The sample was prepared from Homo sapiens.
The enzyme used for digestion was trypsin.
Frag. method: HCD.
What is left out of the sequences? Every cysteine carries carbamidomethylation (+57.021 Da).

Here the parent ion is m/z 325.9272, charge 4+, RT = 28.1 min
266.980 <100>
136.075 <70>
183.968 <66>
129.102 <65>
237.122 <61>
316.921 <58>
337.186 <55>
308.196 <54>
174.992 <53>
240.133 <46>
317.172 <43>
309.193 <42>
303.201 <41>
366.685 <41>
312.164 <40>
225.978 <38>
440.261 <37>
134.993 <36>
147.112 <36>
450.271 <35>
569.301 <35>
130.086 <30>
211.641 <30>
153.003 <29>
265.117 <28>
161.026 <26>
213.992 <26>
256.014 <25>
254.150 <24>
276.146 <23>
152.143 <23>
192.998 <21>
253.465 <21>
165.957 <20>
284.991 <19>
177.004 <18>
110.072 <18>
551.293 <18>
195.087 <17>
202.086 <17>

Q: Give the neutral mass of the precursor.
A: 1299.680 Da; that is (m/z − 1.00728) times 4.

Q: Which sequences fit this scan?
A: EKPLTYEHGVK, 99%

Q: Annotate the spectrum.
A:
110.072,immonium H
129.102,y1-H2O
130.086,y1-NH3
136.075,immonium Y
147.112,y1
240.133,b2-H2O
276.146,y5-H2O++
303.201,y3
337.186,b3-H2O
366.685,y6++
440.261,y4
450.271,b4-H2O
551.293,y5-H2O
569.301,y5

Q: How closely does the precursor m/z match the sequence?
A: Against the calculated m/z of 325.9279, the error is -2.0 ppm.

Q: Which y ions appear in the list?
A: y1, y3, y4, y5 and y6.

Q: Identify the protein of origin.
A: Rho-related GTP-binding protein RhoJ (RHOJ, Q9H4E5), residues 152 to 162.

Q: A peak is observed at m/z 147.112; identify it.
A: m/z 147.112 is identified as y1, representing the last residue (K), charge 1+.